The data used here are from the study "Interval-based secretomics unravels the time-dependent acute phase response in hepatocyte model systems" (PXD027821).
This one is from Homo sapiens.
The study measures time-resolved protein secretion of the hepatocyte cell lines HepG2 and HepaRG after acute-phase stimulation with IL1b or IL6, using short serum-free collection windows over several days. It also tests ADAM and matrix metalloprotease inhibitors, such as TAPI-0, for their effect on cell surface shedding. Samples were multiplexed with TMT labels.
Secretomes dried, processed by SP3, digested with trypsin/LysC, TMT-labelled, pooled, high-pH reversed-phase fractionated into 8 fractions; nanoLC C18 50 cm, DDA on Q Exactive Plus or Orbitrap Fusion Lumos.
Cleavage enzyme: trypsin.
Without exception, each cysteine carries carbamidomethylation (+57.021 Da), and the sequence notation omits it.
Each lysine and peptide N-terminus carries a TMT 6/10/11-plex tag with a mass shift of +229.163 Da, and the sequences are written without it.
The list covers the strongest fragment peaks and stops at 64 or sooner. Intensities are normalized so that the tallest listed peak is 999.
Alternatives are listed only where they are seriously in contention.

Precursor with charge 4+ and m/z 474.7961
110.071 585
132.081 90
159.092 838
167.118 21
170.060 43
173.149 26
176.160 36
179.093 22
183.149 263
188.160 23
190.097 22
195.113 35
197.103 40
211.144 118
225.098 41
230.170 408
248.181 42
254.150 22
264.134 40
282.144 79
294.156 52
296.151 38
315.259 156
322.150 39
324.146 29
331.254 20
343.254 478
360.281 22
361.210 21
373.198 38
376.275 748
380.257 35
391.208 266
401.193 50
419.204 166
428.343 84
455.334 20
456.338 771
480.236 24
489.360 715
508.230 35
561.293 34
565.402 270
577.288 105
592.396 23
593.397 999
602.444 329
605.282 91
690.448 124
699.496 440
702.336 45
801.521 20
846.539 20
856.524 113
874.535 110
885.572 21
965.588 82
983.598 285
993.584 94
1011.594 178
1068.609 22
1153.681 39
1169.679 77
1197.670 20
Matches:
1. LLHPPSHWPLIK	confident, 99%
Mods: only the fixed ones; Chemical formula: C87[13C]8H148N20[15N]2O18; Calculated mass: 1895.1551 Da; Mass error: +0.1 ppm; Explained intensity: 88%; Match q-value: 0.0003; Protein match: Catenin beta-1 (CTNNB1, P35222); Precursor neutral mass: 1895.155 Da; Order not shown by the fragments: P5-S6
Fragment matches: 110.071: immonium H | 159.092: immonium W | 167.118: int(PP-CO) | 183.149: int(PL-CO) | 195.113: int(PP) | 197.103: int(SH-CO) | 211.144: int(PL) | 225.098: int(SH) | 230.170: cleaved tag | 264.134: int(PPS-H2O) | 282.144: int(PPS) | 296.151: int(HW-CO) | 315.259: a1 | 322.150: int(PSH) | 324.146: int(HW) | 343.254: b1 | 376.275: y1 | 419.204: int(HPPS) | 428.343: a2 | 456.338: b2 | 489.360: y2 | 508.230: int(PSHW) | 565.402: a3 | 593.397: b3 | 602.444: y3 | 605.282: int(PPSHW) | 690.448: b4 | 699.496: y4 | 702.336: int(PPSHWP) | 846.539: a6 | 856.524: b6-H2O | 874.535: b6 | 885.572: y5 | 983.598: a7 | 993.584: b7-H2O | 1011.594: b7 | 1169.679: a8 | 1197.670: b8